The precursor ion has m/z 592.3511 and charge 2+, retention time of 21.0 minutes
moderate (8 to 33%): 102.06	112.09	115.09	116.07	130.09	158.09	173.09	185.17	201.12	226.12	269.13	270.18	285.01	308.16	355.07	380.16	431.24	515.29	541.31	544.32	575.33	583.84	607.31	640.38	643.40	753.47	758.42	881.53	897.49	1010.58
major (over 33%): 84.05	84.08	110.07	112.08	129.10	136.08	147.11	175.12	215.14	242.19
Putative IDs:
#1 K[Formyl]LRDVLQQR - leaning, 80%
Annotated peaks: 175.12 [y1], 431.24 [y3], 544.32 [y4], 643.40 [y5], 758.42 [y6], 270.18 [b2], 541.31 [b4], 640.38 [b5], 753.47 [b6], 881.53 [b7], 158.09 [y1-17], 897.49 [y7-17], 1010.58 [y8-17], 129.10 [a1], 242.19 [a2], 583.84 [precursor-17^2+], 84.05 [immonium Q-17], 112.09 [immonium R-17]

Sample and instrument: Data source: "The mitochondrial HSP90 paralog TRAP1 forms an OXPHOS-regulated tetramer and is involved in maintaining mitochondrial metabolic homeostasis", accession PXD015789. The origin of the sample is Homo sapiens. The sample: strain: HEK293T; material: mitochondrial lysate pull-down; treatment: bait: TRAP1 E115A/R402A (low ATPase). The enzyme used for digestion was trypsin. Recorded with HCD fragmentation (instrument: Q Exactive).